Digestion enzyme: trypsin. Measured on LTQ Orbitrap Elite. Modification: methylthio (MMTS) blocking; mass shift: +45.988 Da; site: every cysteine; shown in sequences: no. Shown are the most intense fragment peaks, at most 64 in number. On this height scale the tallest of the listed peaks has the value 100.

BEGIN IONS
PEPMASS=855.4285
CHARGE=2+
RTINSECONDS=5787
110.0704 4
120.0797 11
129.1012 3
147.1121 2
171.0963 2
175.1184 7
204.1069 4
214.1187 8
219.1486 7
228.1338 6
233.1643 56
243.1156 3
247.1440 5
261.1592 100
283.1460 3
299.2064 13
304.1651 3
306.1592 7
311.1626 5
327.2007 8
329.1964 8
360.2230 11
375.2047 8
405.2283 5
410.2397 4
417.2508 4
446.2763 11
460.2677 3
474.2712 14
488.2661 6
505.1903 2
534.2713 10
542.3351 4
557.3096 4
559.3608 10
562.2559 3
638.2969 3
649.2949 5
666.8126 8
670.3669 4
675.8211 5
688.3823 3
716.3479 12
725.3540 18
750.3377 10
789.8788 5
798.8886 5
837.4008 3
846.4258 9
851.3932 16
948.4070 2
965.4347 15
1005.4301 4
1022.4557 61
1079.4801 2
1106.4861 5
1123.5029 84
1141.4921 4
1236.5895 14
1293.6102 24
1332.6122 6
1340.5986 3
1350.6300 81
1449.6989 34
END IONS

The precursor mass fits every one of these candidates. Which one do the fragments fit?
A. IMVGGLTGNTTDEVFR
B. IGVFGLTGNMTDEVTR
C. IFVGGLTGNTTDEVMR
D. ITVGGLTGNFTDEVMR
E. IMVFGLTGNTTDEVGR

C, i.e. IFVGGLTGNTTDEVMR. Looking at matched b and y ions, we get 2 for A, 11 for B, 21 for C, 7 for D and 2 for E.

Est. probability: 99%
Fragment assignments:
120.0797  imm. F
175.1184  y1
214.1187  internal-VGG
219.1486  internal-FV-CO
228.1338  internal-GGL
233.1643  a2
247.1440  internal-FV
261.1592  b2
304.1651  internal-FVG
306.1592  y2
327.2007  internal-VGGL
405.2283  y3
417.2508  b4
446.2763  a5
474.2712  b5
534.2713  y4
562.2559  y10 2+
638.2969  y12-H2O 2+
649.2949  y5
666.8126  y13-H2O 2+
675.8211  y13 2+
716.3479  y14-H2O 2+
725.3540  y14 2+
750.3377  y6
789.8788  y15-H2O 2+
798.8886  y15 2+
846.4258  precursor-H2O 2+
851.3932  y7
948.4070  y8-NH3
965.4347  y8
1005.4301  y9-NH3
1022.4557  y9
1106.4861  y10-NH3
1123.5029  y10
1236.5895  y11
1293.6102  y12
1332.6122  y13-H2O
1350.6300  y13
1449.6989  y14